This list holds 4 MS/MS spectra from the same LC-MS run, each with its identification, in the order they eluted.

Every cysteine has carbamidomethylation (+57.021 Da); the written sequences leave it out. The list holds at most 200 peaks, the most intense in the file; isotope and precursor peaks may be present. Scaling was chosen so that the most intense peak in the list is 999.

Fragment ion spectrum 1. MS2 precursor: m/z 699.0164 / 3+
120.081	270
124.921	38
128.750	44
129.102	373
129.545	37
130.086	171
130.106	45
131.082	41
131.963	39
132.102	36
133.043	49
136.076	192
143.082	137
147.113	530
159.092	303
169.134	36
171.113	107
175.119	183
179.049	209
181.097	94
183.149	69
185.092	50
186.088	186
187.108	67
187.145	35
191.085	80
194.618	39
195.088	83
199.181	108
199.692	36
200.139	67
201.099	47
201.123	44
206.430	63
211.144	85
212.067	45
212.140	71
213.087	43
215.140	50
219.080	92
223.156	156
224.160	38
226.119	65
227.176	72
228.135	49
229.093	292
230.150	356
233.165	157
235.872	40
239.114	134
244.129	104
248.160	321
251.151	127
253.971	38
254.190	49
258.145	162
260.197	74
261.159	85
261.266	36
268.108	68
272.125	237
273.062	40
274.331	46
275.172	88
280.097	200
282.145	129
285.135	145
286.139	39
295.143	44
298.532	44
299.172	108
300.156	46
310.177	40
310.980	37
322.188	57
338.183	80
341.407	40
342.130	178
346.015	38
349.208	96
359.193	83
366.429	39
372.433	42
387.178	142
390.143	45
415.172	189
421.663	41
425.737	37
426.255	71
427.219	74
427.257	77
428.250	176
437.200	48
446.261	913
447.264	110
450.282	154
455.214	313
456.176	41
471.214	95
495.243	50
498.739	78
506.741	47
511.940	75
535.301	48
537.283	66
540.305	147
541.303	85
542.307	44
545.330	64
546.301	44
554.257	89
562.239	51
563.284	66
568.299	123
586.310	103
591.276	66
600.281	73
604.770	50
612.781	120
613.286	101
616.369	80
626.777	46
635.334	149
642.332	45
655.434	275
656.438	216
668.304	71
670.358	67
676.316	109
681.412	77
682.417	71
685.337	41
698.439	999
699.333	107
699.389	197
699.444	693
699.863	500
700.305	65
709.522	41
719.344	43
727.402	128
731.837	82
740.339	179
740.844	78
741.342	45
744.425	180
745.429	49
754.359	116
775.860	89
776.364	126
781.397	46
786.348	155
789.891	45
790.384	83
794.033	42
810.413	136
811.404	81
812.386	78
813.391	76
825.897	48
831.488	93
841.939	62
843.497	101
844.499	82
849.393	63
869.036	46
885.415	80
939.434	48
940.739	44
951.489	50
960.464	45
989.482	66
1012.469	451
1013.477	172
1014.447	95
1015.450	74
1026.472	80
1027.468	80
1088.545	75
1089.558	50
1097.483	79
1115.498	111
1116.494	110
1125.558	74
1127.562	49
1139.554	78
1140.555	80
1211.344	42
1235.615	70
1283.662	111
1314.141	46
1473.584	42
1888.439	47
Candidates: {"(carb)-GQWFHISDTHVQAVPTTK": "99%"}
PTMs: carbamylation on the N-terminus
Share of listed intensity explained: 33%
Taxon: Homo sapiens
Stretches of unproven order: G1-Q2, H5-I6, S7-D8
Matched peaks: {"120.081": "imm(F)", "129.102": "y1-H2O", "130.086": "y1-NH3", "130.106": "y1-H2O isotope", "147.113": "y1", "159.092": "imm(W)", "201.099": "a2", "212.067": "b2-NH3", "229.093": "b2", "230.150": "y2-H2O", "248.160": "y2", "282.145": "int PTT-H2O", "299.172": "int VQA", "300.156": "int PTT", "338.183": "int HIS", "349.208": "y3", "387.178": "a3", "415.172": "b3", "428.250": "y4-H2O", "446.261": "y4", "447.264": "y4 isotope", "471.214": "int WFH", "545.330": "y5", "562.239": "b4", "616.369": "y6", "626.777": "b10++", "642.332": "y12++", "676.316": "b11++", "727.402": "y7-NH3", "731.837": "b12-NH3++", "740.339": "b12++", "740.844": "b12++ isotope", "741.342": "b12++ 2nd isotope", "744.425": "y7", "745.429": "y7 isotope", "775.860": "b13++", "776.364": "b13++ isotope", "812.386": "b6", "813.391": "b6 isotope", "843.497": "y8", "844.499": "y8 isotope", "1014.447": "b8", "1015.450": "b8 isotope", "1097.483": "b9-H2O", "1115.498": "b9", "1116.494": "b9 isotope", "1283.662": "y12"}

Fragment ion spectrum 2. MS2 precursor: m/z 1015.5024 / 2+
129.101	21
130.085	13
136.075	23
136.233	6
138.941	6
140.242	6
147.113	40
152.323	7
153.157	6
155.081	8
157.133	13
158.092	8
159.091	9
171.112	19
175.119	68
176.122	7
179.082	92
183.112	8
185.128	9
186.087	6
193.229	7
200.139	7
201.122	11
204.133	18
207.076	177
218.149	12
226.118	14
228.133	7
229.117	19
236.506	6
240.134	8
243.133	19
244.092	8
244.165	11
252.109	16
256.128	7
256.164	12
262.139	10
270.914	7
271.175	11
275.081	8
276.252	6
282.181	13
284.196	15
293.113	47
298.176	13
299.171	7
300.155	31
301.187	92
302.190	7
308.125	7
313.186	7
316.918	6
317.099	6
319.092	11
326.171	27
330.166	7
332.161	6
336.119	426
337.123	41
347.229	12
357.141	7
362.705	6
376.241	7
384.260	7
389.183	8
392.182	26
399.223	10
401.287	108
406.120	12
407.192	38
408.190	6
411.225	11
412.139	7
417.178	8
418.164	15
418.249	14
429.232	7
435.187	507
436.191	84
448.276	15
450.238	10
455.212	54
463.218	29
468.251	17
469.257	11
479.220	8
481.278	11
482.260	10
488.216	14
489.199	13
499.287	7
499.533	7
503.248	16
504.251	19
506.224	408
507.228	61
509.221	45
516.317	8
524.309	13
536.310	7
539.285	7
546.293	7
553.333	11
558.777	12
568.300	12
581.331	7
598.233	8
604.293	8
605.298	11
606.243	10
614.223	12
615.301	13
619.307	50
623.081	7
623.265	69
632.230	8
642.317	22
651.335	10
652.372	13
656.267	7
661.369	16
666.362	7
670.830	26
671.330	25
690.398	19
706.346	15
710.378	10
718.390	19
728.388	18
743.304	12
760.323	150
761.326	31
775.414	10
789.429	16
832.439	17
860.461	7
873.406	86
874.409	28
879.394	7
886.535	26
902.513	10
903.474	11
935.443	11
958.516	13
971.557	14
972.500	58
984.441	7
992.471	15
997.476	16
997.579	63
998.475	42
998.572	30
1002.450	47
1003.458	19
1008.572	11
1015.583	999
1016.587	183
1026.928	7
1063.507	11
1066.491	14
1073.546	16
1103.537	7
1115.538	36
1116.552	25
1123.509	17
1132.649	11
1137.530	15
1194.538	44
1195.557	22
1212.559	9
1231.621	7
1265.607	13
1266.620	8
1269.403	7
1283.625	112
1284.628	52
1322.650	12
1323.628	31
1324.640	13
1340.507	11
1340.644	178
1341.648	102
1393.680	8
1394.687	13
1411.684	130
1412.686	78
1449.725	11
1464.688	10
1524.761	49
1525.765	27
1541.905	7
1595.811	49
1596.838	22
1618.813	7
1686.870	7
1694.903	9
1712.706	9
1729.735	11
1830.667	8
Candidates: {"(carb)-YEVALAGPALELHNCMAK": "90%"}
PTMs: carbamylation on the N-terminus
Share of listed intensity explained: 55%
Taxon: Homo sapiens
Stretches of unproven order: P8-A9, C15-M16
Matched peaks: {"129.101": "y1-H2O", "130.085": "y1-NH3", "136.075": "imm(Y)", "147.113": "y1", "155.081": "int GP", "157.133": "int AL-CO", "171.112": "int VA", "179.082": "a1", "185.128": "int AL", "200.139": "y2-H2O", "201.122": "y2-NH3", "207.076": "b1", "218.149": "y2", "226.118": "int AGP", "229.117": "int EV", "243.133": "int LE", "252.109": "int HN", "256.164": "int ALA", "275.081": "int NC", "282.181": "int PAL", "284.196": "int VAL", "300.155": "int EVA", "308.125": "a2", "313.186": "int ALAG", "332.161": "y3-NH3", "336.119": "b2", "337.123": "b2 isotope", "406.120": "int NCM", "407.192": "a3", "411.225": "int PALE", "412.139": "int HNC", "417.178": "b3-H2O", "435.187": "b3", "436.191": "b3 isotope", "488.216": "b4-H2O", "506.224": "b4", "507.228": "b4 isotope", "509.221": "y4", "524.309": "int PALEL", "606.243": "y5-NH3", "619.307": "b5", "623.265": "y5", "642.317": "y11++", "661.369": "int PALELH", "670.830": "y12++", "671.330": "y12++ isotope", "706.346": "y13++", "760.323": "y6", "761.326": "y6 isotope", "873.406": "y7", "874.409": "y7 isotope", "984.441": "y8-H2O", "1002.450": "y8", "1003.458": "y8 isotope", "1115.538": "y9", "1265.607": "y11-H2O", "1266.620": "y11-H2O isotope", "1283.625": "y11", "1284.628": "y11 isotope", "1323.628": "y12-NH3", "1324.640": "y12-NH3 isotope", "1340.644": "y12", "1341.648": "y12 isotope", "1393.680": "y13-H2O", "1394.687": "y13-H2O isotope", "1411.684": "y13", "1412.686": "y13 isotope", "1524.761": "y14", "1525.765": "y14 isotope", "1595.811": "y15"}

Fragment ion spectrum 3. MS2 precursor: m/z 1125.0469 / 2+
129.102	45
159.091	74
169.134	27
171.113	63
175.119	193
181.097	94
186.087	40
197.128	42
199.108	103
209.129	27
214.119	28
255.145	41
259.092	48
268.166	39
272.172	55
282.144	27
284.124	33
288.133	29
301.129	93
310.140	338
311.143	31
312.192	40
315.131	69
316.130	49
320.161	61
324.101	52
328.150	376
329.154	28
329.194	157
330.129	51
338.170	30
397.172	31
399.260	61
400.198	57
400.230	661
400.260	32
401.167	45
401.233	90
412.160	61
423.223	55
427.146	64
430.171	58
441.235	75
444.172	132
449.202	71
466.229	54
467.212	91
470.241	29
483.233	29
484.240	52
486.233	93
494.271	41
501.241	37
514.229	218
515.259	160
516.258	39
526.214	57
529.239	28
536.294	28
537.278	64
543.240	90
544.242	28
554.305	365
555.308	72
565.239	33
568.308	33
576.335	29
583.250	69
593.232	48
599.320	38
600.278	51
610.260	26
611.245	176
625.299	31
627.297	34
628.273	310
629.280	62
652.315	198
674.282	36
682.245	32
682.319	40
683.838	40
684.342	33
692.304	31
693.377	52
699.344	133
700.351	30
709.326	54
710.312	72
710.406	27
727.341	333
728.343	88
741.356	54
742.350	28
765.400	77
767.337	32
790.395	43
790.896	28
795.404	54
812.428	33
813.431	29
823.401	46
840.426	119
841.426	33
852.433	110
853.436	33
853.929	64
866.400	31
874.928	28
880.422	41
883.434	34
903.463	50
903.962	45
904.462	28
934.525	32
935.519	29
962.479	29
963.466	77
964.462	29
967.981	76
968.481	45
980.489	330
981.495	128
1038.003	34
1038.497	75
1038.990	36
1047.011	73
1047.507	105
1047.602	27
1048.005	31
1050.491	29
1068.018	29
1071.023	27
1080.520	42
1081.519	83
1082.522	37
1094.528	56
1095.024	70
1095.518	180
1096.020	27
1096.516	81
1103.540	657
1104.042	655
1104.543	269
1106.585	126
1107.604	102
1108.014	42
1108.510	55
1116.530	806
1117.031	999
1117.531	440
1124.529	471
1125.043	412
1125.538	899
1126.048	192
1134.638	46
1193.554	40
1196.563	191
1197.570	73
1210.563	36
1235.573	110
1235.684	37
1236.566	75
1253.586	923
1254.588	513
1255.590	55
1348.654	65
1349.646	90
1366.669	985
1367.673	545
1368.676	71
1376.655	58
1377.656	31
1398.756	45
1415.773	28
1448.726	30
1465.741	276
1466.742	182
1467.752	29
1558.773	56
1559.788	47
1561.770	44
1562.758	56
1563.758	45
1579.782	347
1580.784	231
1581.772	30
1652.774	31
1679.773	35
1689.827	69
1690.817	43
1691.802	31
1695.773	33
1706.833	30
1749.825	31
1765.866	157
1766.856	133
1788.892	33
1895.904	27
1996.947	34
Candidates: {"(carb)-LPTEWNVLGTDQSLHDAGPR": "99%"}
PTMs: carbamylation on the N-terminus
Share of listed intensity explained: 66%
Taxon: Homo sapiens
Stretches of unproven order: P2-E4
Matched peaks: {"129.102": "a1", "159.091": "imm(W)", "171.113": "int LG", "175.119": "y1", "181.097": "int PT-H2O", "199.108": "int PT", "214.119": "int NV", "255.145": "y2-NH3", "272.172": "y2", "288.133": "int EW-CO", "301.129": "int WN", "310.140": "int PTE-H2O", "311.143": "int PTE-H2O isotope", "316.130": "int EW", "328.150": "int PTE", "329.154": "int PTE isotope", "329.194": "y3", "400.198": "int WNV", "400.230": "y4", "401.233": "y4 isotope", "412.160": "int EWN-H2O", "430.171": "int EWN", "466.229": "b4-H2O", "484.240": "b4", "514.229": "int PTEW", "515.259": "y5", "516.258": "y5 isotope", "529.239": "int EWNV", "627.297": "y12++", "628.273": "int PTEWN", "629.280": "int PTEWN isotope", "652.315": "y6", "683.838": "y13++", "684.342": "y13++ isotope", "727.341": "int PTEWNV", "728.343": "int PTEWNV isotope", "765.400": "y7", "767.337": "b6-NH3", "790.395": "y15++", "790.896": "y15++ isotope", "852.433": "y8", "853.436": "y8 isotope", "866.400": "b7-NH3", "874.928": "y16-NH3++", "883.434": "b7", "962.479": "y9-H2O", "963.466": "y9-NH3", "964.462": "y9-NH3 isotope", "980.489": "y9", "981.495": "y9 isotope", "1038.003": "b19++", "1038.497": "y19-NH3++", "1038.990": "y19-NH3++ isotope", "1047.011": "y19++", "1047.507": "y19++ isotope", "1048.005": "y19++ 2nd isotope", "1095.518": "y10", "1096.516": "y10 isotope", "1116.530": "prec-NH3++", "1117.031": "prec-NH3++ isotope", "1117.531": "prec-NH3++ 2nd isotope", "1125.043": "prec++", "1125.538": "prec++ isotope", "1126.048": "prec++ 2nd isotope", "1196.563": "y11", "1197.570": "y11 isotope", "1235.573": "y12-H2O", "1253.586": "y12", "1254.588": "y12 isotope", "1255.590": "y12 2nd isotope", "1348.654": "y13-H2O", "1349.646": "y13-NH3", "1366.669": "y13", "1367.673": "y13 isotope", "1368.676": "y13 2nd isotope", "1465.741": "y14", "1466.742": "y14 isotope", "1467.752": "y14 2nd isotope", "1561.770": "y15-H2O", "1562.758": "y15-NH3", "1563.758": "y15-NH3 isotope", "1579.782": "y15", "1580.784": "y15 isotope", "1765.866": "y16", "1766.856": "y16 isotope"}

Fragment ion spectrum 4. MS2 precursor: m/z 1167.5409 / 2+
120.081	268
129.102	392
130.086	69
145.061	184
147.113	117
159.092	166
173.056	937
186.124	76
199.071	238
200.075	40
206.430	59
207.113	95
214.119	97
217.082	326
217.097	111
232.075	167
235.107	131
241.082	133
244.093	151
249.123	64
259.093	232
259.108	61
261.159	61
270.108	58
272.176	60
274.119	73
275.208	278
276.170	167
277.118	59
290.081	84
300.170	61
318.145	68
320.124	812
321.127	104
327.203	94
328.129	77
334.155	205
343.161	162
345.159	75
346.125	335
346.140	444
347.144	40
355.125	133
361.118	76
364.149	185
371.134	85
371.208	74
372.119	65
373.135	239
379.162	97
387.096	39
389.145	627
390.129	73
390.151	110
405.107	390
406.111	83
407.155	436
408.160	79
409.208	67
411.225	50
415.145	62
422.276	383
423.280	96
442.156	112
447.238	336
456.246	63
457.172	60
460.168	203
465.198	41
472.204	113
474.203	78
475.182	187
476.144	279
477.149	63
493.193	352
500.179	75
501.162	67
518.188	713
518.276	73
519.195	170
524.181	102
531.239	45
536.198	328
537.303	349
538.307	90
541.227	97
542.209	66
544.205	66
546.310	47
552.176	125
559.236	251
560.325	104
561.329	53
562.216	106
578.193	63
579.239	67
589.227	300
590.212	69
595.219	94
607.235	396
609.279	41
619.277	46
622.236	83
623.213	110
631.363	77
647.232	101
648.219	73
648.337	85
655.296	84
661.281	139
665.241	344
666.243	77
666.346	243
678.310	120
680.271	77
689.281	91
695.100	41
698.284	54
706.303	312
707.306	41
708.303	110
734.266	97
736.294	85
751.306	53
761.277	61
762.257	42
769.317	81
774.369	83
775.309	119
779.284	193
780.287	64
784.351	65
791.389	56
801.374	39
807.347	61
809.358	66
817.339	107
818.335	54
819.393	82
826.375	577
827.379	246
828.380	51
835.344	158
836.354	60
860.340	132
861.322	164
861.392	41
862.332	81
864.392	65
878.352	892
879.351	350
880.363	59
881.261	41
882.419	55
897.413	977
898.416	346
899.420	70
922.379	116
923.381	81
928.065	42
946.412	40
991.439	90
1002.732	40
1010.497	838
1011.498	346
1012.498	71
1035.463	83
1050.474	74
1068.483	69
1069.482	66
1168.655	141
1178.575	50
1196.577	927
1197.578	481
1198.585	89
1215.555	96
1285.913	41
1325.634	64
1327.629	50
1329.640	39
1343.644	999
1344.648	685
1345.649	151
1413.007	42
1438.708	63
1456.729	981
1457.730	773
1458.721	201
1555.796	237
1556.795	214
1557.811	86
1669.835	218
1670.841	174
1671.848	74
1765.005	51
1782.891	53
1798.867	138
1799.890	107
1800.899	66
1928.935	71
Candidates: {"(carb)-EFSEENVLFWLACEDFKK": "99%"}
PTMs: carbamylation on the N-terminus
Share of listed intensity explained: 77%
Taxon: Homo sapiens
Stretches of unproven order: none
Matched peaks: {"120.081": "imm(F)", "129.102": "y1-H2O", "130.086": "y1-NH3", "145.061": "a1", "147.113": "y1", "159.092": "imm(W)", "173.056": "b1", "186.124": "int NV-CO", "199.071": "int SE-H2O", "200.075": "int SE-H2O isotope", "207.113": "int FS-CO", "214.119": "int NV", "217.082": "int SE", "217.097": "int FS-H2O", "232.075": "int AC", "235.107": "int FS", "241.082": "int EE-H2O", "244.093": "int EN", "259.093": "int EE", "261.159": "int LF", "272.176": "int WL-CO", "275.208": "y2", "276.170": "int FK", "290.081": "int CE", "300.170": "int WL", "320.124": "b2", "321.127": "b2 isotope", "327.203": "int NVL", "334.155": "int FW", "343.161": "int ENV", "345.159": "int LAC", "346.125": "int SEE", "346.140": "int FSE-H2O", "347.144": "int FSE-H2O isotope", "355.125": "int EEN-H2O", "361.118": "int ACE", "364.149": "int FSE", "371.208": "int WLA", "373.135": "int EEN", "379.162": "a3", "387.096": "int CED-H2O", "389.145": "b3-H2O", "390.151": "b3-H2O isotope", "405.107": "int CED", "406.111": "int CED isotope", "407.155": "b3", "408.160": "b3 isotope", "422.276": "y3", "423.280": "y3 isotope", "447.238": "int LFW", "456.246": "int ENVL", "460.168": "int SEEN", "472.204": "int EENV", "474.203": "int LACE", "476.144": "int ACED", "477.149": "int ACED isotope", "493.193": "int FSEE", "518.188": "b4-H2O", "518.276": "int FWLA", "519.195": "b4-H2O isotope", "531.239": "int WLAC", "536.198": "b4", "537.303": "y4", "538.307": "y4 isotope", "546.310": "int VLFW", "552.176": "int CEDF", "560.325": "int LFWL", "561.329": "int LFWL isotope", "647.232": "b5-H2O", "648.337": "y5-H2O", "665.241": "b5", "666.243": "b5 isotope", "666.346": "y5", "761.277": "b6-H2O", "762.257": "b6-NH3", "779.284": "b6", "780.287": "b6 isotope", "826.375": "y6", "827.379": "y6 isotope", "828.380": "y6 2nd isotope", "860.340": "b7-H2O", "861.322": "b7-NH3", "862.332": "b7-NH3 isotope", "878.352": "b7", "879.351": "b7 isotope", "897.413": "y7", "898.416": "y7 isotope", "899.420": "y7 2nd isotope", "991.439": "b8", "1010.497": "y8", "1011.498": "y8 isotope", "1012.498": "y8 2nd isotope", "1178.575": "y9-H2O", "1196.577": "y9", "1197.578": "y9 isotope", "1198.585": "y9 2nd isotope", "1325.634": "y10-H2O", "1343.644": "y10", "1344.648": "y10 isotope", "1345.649": "y10 2nd isotope", "1438.708": "y11-H2O", "1456.729": "y11", "1457.730": "y11 isotope", "1555.796": "y12", "1556.795": "y12 isotope", "1557.811": "y12 2nd isotope", "1669.835": "y13", "1670.841": "y13 isotope", "1671.848": "y13 2nd isotope", "1798.867": "y14"}

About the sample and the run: The origin of the sample is Homo sapiens. Recorded for this sample: clinical group: histologically normal; time: adult; material: CD4+ T cells; extract: basic reversed-phase peptide fractionation; method: basic reversed-phase fractionation, LTQ Orbitrap Elite; fraction: 20. Digestion: trypsin. Precursors were fragmented using HCD.